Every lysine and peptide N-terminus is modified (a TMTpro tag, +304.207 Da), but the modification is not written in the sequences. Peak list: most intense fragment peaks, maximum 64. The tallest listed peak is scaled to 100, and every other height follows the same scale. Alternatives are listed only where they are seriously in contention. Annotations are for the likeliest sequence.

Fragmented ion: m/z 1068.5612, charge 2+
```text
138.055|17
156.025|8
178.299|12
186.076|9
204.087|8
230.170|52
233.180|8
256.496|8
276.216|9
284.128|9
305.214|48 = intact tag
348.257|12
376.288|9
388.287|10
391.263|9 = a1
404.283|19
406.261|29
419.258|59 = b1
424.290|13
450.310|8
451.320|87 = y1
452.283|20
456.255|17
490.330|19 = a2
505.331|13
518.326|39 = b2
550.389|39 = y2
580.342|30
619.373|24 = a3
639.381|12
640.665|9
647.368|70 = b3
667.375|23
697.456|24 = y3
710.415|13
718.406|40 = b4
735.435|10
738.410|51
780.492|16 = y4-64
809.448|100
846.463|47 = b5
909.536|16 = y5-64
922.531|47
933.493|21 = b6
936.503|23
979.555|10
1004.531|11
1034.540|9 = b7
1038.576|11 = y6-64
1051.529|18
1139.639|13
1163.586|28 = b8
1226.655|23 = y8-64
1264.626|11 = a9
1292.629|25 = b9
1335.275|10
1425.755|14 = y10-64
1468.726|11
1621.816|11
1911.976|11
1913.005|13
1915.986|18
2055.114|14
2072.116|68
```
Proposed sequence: NVEAQSTEEM(+15.99)FVK
ID confidence: secure, 99%
Molecular formula: C80[13C]14H152N18[15N]4O31S
Calculated monoisotopic mass: 2135.1066 Da
Matched intensity: 45%
Protein: Leukocyte surface antigen CD47 (Cd47, Q61735)
Protein's organism: Mus musculus
Precursor neutral mass: 2135.108 Da
Stretches of unproven order: none

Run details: The specimen is from Mus musculus. Conditions of this sample: strain: C57BL/6J; genotype: wild type; mixed in run: ages 6, 15, 24 and 30 months. Cleavage enzyme: trypsin. The instrument in this experiment was Orbitrap Fusion Lumos.